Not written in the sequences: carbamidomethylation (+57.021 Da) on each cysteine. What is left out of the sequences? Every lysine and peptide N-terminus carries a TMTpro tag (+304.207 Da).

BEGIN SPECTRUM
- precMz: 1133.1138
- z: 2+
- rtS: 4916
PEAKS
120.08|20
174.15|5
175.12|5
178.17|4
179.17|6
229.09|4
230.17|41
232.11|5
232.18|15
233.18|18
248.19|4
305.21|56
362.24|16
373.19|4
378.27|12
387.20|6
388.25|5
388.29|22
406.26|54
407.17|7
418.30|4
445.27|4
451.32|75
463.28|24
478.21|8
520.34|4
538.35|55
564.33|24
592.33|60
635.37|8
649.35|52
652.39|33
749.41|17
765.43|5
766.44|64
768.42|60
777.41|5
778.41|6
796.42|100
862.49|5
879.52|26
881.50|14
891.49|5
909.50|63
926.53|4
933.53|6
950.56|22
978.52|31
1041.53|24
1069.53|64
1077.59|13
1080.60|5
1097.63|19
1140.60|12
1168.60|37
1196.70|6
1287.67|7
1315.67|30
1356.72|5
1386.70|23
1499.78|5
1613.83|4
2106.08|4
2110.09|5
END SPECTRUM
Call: TGEGFLCVFAINNSK, secure
Mods: only the fixed ones; Chemical formula: C89[13C]14H163N21[15N]4O29S; Theoretical neutral mass: 2264.2120 Da; Error: +0.4 ppm; Share of listed intensity explained: 84%; Backbone bonds with an ion: 14 of 14; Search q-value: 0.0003; From protein: GTPase NRas (Nras, Q04970); Residues: 74-88; Neutral mass: 2264.213 Da
Identified fragments: 120.08 Imm-F | 229.09 int NN | 305.21 intact tag | 373.19 int LCV | 378.27 a1 | 406.26 b1 | 407.17 int CVF | 445.27 b2-H2O | 451.32 y1 | 463.28 b2 | 478.21 int GFLC | 520.34 y2-H2O | 538.35 y2 | 564.33 a3 | 592.33 b3 | 635.37 y3-NH3 | 649.35 b4 | 652.39 y3 | 749.41 y4-NH3 | 766.44 y4 | 768.42 a5 | 778.41 b5-H2O | 796.42 b5 | 862.49 y5-NH3 | 879.52 y5 | 881.50 a6 | 891.49 b6-H2O | 909.50 b6 | 933.53 y6-NH3 | 950.56 y6 | 1041.53 a7 | 1069.53 b7 | 1080.60 y7-NH3 | 1097.63 y7 | 1140.60 a8 | 1168.60 b8 | 1196.70 y8 | 1287.67 a9 | 1315.67 b9 | 1356.72 y9 | 1386.70 b10 | 1499.78 b11 | 1613.83 b12

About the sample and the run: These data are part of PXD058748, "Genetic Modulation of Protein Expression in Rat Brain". The sample was taken from Rattus norvegicus. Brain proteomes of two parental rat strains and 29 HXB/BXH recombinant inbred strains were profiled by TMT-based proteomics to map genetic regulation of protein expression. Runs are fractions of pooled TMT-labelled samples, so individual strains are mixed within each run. Recorded for this sample: material: whole brain. The protease here was trypsin. Instrument: Orbitrap Fusion; fragmentation: HCD.